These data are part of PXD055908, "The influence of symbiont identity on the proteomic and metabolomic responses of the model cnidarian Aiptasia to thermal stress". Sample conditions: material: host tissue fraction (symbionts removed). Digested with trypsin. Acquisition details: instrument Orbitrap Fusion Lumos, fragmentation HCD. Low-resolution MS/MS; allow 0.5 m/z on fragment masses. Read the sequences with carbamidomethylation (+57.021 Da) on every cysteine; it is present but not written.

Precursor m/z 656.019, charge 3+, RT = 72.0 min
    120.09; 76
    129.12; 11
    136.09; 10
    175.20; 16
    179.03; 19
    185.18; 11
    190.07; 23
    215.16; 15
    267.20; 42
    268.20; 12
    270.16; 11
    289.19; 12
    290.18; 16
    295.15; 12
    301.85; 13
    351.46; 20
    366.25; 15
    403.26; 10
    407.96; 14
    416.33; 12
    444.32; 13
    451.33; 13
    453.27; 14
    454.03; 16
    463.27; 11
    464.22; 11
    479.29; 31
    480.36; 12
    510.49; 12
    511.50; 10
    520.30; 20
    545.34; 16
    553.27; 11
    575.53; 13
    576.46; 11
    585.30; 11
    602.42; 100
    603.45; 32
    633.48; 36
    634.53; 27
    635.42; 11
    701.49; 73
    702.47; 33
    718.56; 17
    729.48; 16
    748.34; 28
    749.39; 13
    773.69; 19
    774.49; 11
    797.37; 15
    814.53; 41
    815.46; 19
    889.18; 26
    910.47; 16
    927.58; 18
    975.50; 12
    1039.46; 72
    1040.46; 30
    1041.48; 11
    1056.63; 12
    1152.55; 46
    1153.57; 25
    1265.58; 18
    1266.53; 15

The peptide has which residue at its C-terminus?
Residue: arginine (R).

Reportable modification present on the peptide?
Yep: acetylation on the N-terminus and oxidation on M1.

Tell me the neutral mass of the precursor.
1965.035 Da = 3 × (m/z − 1.00728).

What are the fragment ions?
ion	m/z
y1+ +R	175.20
y3+ +LK	416.33
y4+ +E	545.34
y5+ +G	602.42
y5++	301.85
y6+ +V	701.49
y6++	351.46
y7+ +L	814.53
y7++	407.96
y8+ +L	927.58
y9+ +E	1056.63
y12++ +HEI	718.56
y12+++	479.29
y15++ +NVQ	889.18
b1+ +(ac)-M(ox)	190.07
b3+ +NV	403.26
b6+ +QHE	797.37
b7+ +I	910.47
b8+ +E	1039.46
b9+ +L	1152.55
b10+ +L	1265.58
b10++	633.48
y5-NH3+ or y10++	585.30
y5+ iso1	603.45
y6+ iso1	702.47
y7+ iso1	815.46
b8+ iso1	1040.46
b9+ iso1	1153.57
b10+ iso1	1266.53

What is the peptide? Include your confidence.
(ac)-M(ox)NVQHEIELLVGELKR (prob. 98%)